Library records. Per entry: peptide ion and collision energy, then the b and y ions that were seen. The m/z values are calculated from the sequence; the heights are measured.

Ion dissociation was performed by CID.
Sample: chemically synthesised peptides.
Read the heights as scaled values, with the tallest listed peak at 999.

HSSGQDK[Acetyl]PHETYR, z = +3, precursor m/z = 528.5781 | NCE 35
723.834 | 999 = y12^2+,
486.749 | 919 = y7^2+,
680.318 | 859 = y11^2+,
802.384 | 480 = y6,
612.237 | 280 = b6,
401.696 | 260 = y6^2+,
636.802 | 230 = y10^2+,
705.331 | 200 = y5,
225.098 | 180 = b2,
353.169 | 180 = y5^2+,
568.273 | 180 = y4,
782.343 | 130 = b7,
439.230 | 120 = y3,
508.731 | 90 = b9^2+,
544.262 | 50 = y8^2+,
573.252 | 40 = b10^2+,
972.490 | 40 = y7,
440.201 | 30 = b8^2+,
497.210 | 30 = b5,
1087.517 | 30 = y8,
175.119 | 20 = y1,
338.182 | 20 = y2,
623.776 | 20 = b11^2+,
391.675 | 10 = b7^2+,
608.291 | 10 = y9^2+,
879.396 | 10 = b8

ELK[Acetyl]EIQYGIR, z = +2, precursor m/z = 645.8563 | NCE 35
524.793 | 999 = y8^2+,
636.346 | 519 = y5,
878.473 | 470 = y7,
508.288 | 420 = y4,
749.430 | 360 = y6,
345.224 | 260 = y3,
413.239 | 110 = b3,
1116.594 | 50 = b9,
655.366 | 40 = b5,
783.425 | 40 = b6,
946.488 | 40 = b7,
1048.579 | 40 = y8,
288.203 | 30 = y2,
542.282 | 30 = b4,
581.335 | 10 = y9^2+,
1003.509 | 10 = b8

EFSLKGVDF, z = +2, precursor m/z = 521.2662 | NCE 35
281.113 | 999 = y2,
166.086 | 383 = y1,
565.298 | 343 = y5,
765.414 | 222 = y7,
437.203 | 202 = y4,
876.446 | 121 = b8,
277.118 | 101 = b2,
761.419 | 101 = b7,
383.211 | 81 = y7^2+,
438.727 | 81 = b8^2+,
477.234 | 81 = b4,
678.382 | 71 = y6,
283.153 | 20 = y5^2+,
380.182 | 20 = y3,
456.745 | 20 = y8^2+,
605.329 | 20 = b5,
339.695 | 10 = y6^2+

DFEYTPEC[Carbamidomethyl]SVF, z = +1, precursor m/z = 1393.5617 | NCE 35
738.313 | 999 = y6,
1228.483 | 809 = b10,
839.360 | 260 = y7,
1129.414 | 160 = b9,
1002.424 | 150 = y8,
1042.382 | 140 = b8,
555.209 | 110 = b4,
656.256 | 80 = b5,
1131.466 | 60 = y9,
882.352 | 40 = b7,
1278.535 | 20 = y10,
512.217 | 10 = y4

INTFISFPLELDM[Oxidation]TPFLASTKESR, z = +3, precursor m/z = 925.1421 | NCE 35
1093.046 | 999 = y19^2+,
975.996 | 859 = y17^2+,
1149.588 | 490 = y20^2+,
1049.530 | 370 = y18^2+,
1223.122 | 270 = y21^2+,
1273.646 | 260 = y22^2+,
806.406 | 170 = y14^2+,
823.435 | 70 = b7,
778.405 | 60 = y7,
707.368 | 50 = y6,
891.489 | 50 = y8,
476.250 | 40 = b4,
692.350 | 40 = y12^2+,
589.334 | 30 = b5,
676.366 | 30 = b6,
749.864 | 30 = y13^2+,
870.927 | 30 = y15^2+,
1256.638 | 30 = b22^2+,
1330.667 | 30 = y23^2+,
568.309 | 20 = y10^2+,
1135.611 | 20 = y10,
1275.698 | 20 = b11,
1300.154 | 20 = b23^2+,
1383.694 | 20 = y12,
329.182 | 10 = b3,
618.833 | 10 = y11^2+,
620.336 | 10 = y5,
1033.572 | 10 = b9,
1038.558 | 10 = y9,
1162.614 | 10 = b10,
1236.658 | 10 = y11

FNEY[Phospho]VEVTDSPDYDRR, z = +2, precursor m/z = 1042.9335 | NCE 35
908.422 | 999 = y7,
961.370 | 969 = b7,
1124.497 | 440 = y9,
1177.445 | 410 = b9,
969.399 | 400 = y15^2+,
862.302 | 320 = b6,
821.390 | 230 = y6,
609.310 | 220 = y4,
912.378 | 200 = y14^2+,
331.220 | 170 = y2,
634.191 | 160 = b4,
1476.557 | 150 = b12,
1264.477 | 140 = b10,
1754.647 | 140 = b14,
733.259 | 130 = b5,
1223.565 | 130 = y10,
726.342 | 120 = y12^2+,
847.857 | 120 = y13^2+,
1352.608 | 120 = y11,
1023.449 | 110 = y8,
612.286 | 90 = y10^2+,
1062.418 | 80 = b8,
724.337 | 60 = y5,
512.228 | 50 = y8^2+,
1639.620 | 50 = b13,
676.807 | 40 = y11^2+,
1910.748 | 40 = b15,
391.161 | 30 = b3,
562.752 | 30 = y9^2+,
955.878 | 30 = b15^2+,
1361.530 | 20 = b11,
1451.676 | 20 = y12,
1694.706 | 20 = y13,
446.247 | 10 = y3

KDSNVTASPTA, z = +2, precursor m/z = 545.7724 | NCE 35
716.357 | 999 = b7,
803.389 | 959 = b8,
288.155 | 859 = y3,
375.187 | 859 = y4,
501.249 | 559 = b10^2+,
645.320 | 290 = b6,
446.225 | 160 = y5,
646.341 | 130 = y7,
450.725 | 70 = b9^2+,
244.129 | 60 = b2,
445.204 | 60 = b4,
191.103 | 30 = y2,
358.682 | 20 = b7^2+,
760.384 | 20 = y8,
1001.490 | 20 = b10

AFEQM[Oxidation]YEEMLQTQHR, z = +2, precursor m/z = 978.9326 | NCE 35
541.284 | 999 = y4,
669.343 | 959 = y5,
1334.616 | 959 = y10,
913.467 | 949 = y7,
782.427 | 899 = y6,
1042.510 | 819 = y8,
1171.552 | 699 = y9,
915.355 | 609 = b7,
1175.438 | 400 = b9,
869.880 | 390 = y13^2+,
1288.522 | 380 = b10,
1481.651 | 330 = y11,
440.236 | 250 = y3,
741.329 | 250 = y11^2+,
805.359 | 230 = y12^2+,
1044.398 | 190 = b8,
1782.746 | 180 = b14,
1416.581 | 170 = b11,
943.414 | 160 = y14^2+,
312.178 | 140 = y2,
1517.629 | 120 = b12,
623.249 | 110 = b5,
786.313 | 100 = b6,
891.877 | 100 = b14^2+,
586.280 | 70 = y9^2+,
1645.687 | 70 = b13,
476.214 | 60 = b4,
348.155 | 50 = b3,
521.759 | 50 = y8^2+,
1609.710 | 40 = y12,
667.812 | 30 = y10^2+,
1738.752 | 30 = y13

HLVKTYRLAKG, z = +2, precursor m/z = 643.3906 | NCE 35
1035.631 | 999 = y9,
605.875 | 679 = b10^2+,
936.562 | 559 = y8,
251.150 | 460 = b2,
808.468 | 390 = y7,
574.861 | 280 = y10^2+,
541.827 | 200 = b9^2+,
350.219 | 140 = b3,
707.420 | 140 = y6,
1082.647 | 110 = b9,
1148.715 | 60 = y10,
544.357 | 50 = y5,
898.526 | 50 = b7,
468.785 | 40 = y8^2+,
478.314 | 40 = b4,
518.319 | 40 = y9^2+,
579.361 | 40 = b5,
742.425 | 30 = b6,
1011.610 | 30 = b8,
204.134 | 20 = y2,
388.255 | 20 = y4,
506.309 | 20 = b8^2+

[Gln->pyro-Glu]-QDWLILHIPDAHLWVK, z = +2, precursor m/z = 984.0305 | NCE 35
965.520 | 999 = y8,
889.457 | 559 = b7,
1215.663 | 519 = y10,
861.444 | 410 = b14^2+,
871.001 | 410 = y14^2+,
1002.541 | 410 = b8,
910.978 | 380 = b15^2+,
526.230 | 370 = b4,
639.314 | 350 = b5,
753.441 | 330 = y6,
1078.604 | 320 = y9,
768.404 | 280 = b13^2+,
711.862 | 250 = b12^2+,
1328.747 | 230 = y11,
1214.620 | 190 = b10,
413.146 | 170 = b3,
752.398 | 120 = b6,
721.419 | 90 = y12^2+,
1535.801 | 80 = b13,
432.261 | 70 = y3,
608.335 | 50 = y10^2+,
1422.716 | 50 = b12,
545.345 | 40 = y4,
607.814 | 40 = b10^2+,
664.877 | 40 = y11^2+,
682.404 | 40 = y5,
777.961 | 40 = y13^2+,
1285.658 | 40 = b11,
868.468 | 30 = y7,
928.515 | 30 = y15^2+,
1441.831 | 30 = y12,
1721.880 | 30 = b14,
643.332 | 20 = b11^2+,
1099.594 | 10 = b9

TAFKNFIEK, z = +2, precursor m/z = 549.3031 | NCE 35
463.261 | 999 = y7^2+,
925.514 | 290 = y7,
778.446 | 190 = y6,
536.308 | 180 = y4,
951.493 | 130 = b8,
498.779 | 120 = y8^2+,
822.451 | 80 = b7,
276.155 | 60 = y2,
562.298 | 60 = b5,
389.239 | 50 = y3,
173.092 | 40 = b2,
389.727 | 40 = y6^2+,
709.367 | 40 = b6,
320.160 | 30 = b3,
650.351 | 30 = y5,
476.250 | 20 = b8^2+

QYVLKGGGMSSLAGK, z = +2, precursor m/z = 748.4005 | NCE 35
864.424 | 999 = y10,
684.371 | 500 = y14^2+,
1105.603 | 394 = y12,
992.519 | 363 = y11,
391.198 | 288 = b3,
602.840 | 288 = y13^2+,
1204.672 | 288 = y13,
675.348 | 242 = b14^2+,
373.713 | 197 = b7^2+,
807.403 | 182 = y9,
292.129 | 166 = b2,
496.763 | 151 = y11^2+,
562.320 | 136 = y6,
1367.735 | 136 = y14,
504.282 | 106 = b4,
553.305 | 106 = y12^2+,
554.776 | 106 = b11^2+,
475.287 | 91 = y5,
693.360 | 91 = y7,
632.377 | 76 = b5,
689.398 | 76 = b6,
934.482 | 76 = b9,
1021.514 | 76 = b10,
1349.688 | 76 = b14,
275.171 | 61 = y3,
375.694 | 61 = y8^2+,
388.255 | 61 = y4,
611.318 | 61 = b12^2+,
1221.630 | 61 = b12,
1108.546 | 45 = b11,
432.716 | 30 = y10^2+,
467.744 | 30 = b9^2+,
511.260 | 30 = b10^2+,
1292.667 | 30 = b13,
404.205 | 15 = y9^2+

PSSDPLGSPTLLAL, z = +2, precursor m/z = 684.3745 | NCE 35
627.408 | 999 = y6,
741.341 | 669 = b8,
597.288 | 270 = b6,
1165.610 | 210 = b12,
654.309 | 180 = b7,
771.461 | 130 = y8,
714.440 | 110 = y7,
1052.526 | 110 = b11,
387.151 | 90 = b4,
429.307 | 50 = y4,
203.139 | 40 = y2,
981.598 | 40 = y10,
1236.647 | 40 = b13,
939.442 | 30 = b10,
316.223 | 20 = y3,
484.204 | 20 = b5,
838.394 | 20 = b9,
884.545 | 10 = y9,
1183.657 | 10 = y12